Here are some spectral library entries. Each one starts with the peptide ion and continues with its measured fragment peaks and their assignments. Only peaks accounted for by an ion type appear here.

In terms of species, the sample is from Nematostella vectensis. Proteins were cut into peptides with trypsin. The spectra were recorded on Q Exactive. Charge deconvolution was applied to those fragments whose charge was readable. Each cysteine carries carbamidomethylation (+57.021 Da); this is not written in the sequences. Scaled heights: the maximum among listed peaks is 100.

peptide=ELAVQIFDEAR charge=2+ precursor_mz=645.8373
101.071 14 Q immonium
102.055 9 a(1)
120.081 100 F immonium
143.118 30 int. AV-28
171.113 18 int. AV
175.119 27 y(1)
185.128 8 int. LA
215.139 90 a(2)
225.124 14 b(2)-18
228.134 23 int. VQ
243.134 58 b(2)
246.156 28 y(2)
296.161 33 b(3)-18
299.172 12 int. AVQ
314.170 56 b(3)
375.199 31 y(3)
395.229 14 b(4)-18
490.226 20 y(4)
504.248 9 int. QIFD
637.293 77 y(5)
750.378 81 y(6)
860.424 19 y(7)-18
861.412 41 y(7)-17
878.436 98 y(7)
977.505 49 y(8)
1048.542 49 y(9)
Chance of being right: 99%

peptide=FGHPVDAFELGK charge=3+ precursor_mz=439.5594
102.055 6 E immonium
110.072 15 H immonium
120.081 100 F immonium
129.102 18 y(1)-18
130.086 9 y(1)-17
147.113 18 y(1)
167.093 4 int. GH-28
169.133 7 int. PV-28
186.124 6 y(2)-18
195.088 14 int. GH
197.128 3 int. PV
204.134 20 y(2)
277.119 4 int. FE
312.155 6 int. PVD
317.218 25 y(3)
342.156 14 b(3)
428.250 11 y(4)-18
446.262 12 y(4)
510.282 18 a(5)
538.281 4 b(5)
593.329 9 y(5)
653.303 13 b(6)
664.362 5 y(6)
696.343 5 a(7)
724.341 15 b(7)
779.391 7 y(7)
871.406 3 b(8)
975.514 10 y(9)
Chance of being right: 99%

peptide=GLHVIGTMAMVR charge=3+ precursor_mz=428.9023
104.053 44 M immonium
110.072 29 H immonium
143.118 6 a(2)
158.092 7 y(1)-17
175.090 7 int. MA-28
175.119 30 y(1)
203.085 8 int. MA
203.119 4 y(3)^2
209.140 6 int. HV-28
237.134 7 int. HV
257.161 11 y(2)-17
274.186 24 y(2)
290.161 5 b(3)-18
308.171 25 b(3)
405.228 49 y(3)
407.240 18 b(4)
476.264 100 y(4)
520.325 8 b(5)
577.347 6 b(6)
607.305 21 y(5)
650.400 10 a(7)
660.383 17 b(7)-18
678.392 16 b(7)
791.419 4 b(8)-18
Chance of being right: 99%